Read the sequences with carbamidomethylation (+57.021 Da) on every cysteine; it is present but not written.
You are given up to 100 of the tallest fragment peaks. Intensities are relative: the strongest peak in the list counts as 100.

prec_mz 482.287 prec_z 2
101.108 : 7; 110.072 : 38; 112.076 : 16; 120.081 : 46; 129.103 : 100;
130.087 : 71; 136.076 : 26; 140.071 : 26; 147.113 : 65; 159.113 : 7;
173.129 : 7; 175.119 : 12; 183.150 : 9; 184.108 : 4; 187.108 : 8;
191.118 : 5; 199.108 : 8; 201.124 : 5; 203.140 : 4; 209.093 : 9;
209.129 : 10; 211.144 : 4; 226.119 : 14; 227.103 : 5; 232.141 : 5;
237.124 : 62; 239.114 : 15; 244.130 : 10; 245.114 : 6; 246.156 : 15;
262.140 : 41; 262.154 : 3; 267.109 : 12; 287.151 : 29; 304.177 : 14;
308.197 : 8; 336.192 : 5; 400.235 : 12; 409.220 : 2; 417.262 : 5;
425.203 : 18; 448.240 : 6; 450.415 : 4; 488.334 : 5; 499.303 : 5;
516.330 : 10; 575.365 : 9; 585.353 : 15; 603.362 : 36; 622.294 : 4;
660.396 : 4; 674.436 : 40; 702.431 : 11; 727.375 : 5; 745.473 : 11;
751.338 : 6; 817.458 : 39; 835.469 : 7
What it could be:
1. FRIVSVDK (0.99)
Formula: C44H74N12O12; Share of listed intensity explained: 61%; Bonds covered: 6 of 7; Protein match: Alpha-2-macroglobulin (A2M, F6QAD8); Species: Equus caballus; Precursor neutral mass: 962.559 Da
Explained peaks: 101.108 is imm K, 120.081 is imm F, 129.103 is y1-H2O, 130.087 is y1-NH3, 147.113 is y1, 159.113 is internal VS-CO, 187.108 is internal VS, 244.130 is y2-H2O, 245.114 is y2-NH3, 262.140 is y2, 287.151 is b2-NH3, 304.177 is b2, 400.235 is b3-NH3, 417.262 is b3, 448.240 is y4, 488.334 is a4, 499.303 is b4-NH3, 516.330 is b4, 575.365 is a5, 585.353 is b5-H2O, 603.362 is b5, 660.396 is y6, 674.436 is a6, 702.431 is b6, 817.458 is b7

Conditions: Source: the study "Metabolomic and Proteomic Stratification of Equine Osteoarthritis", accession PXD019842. Organism: Equus caballus. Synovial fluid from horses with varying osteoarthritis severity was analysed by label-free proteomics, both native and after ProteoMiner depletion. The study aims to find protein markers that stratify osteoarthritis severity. Experimental condition: material: synovial fluid; extract: ProteoMiner depleted. Digestion: trypsin. What were the spectra measured on? Q Exactive.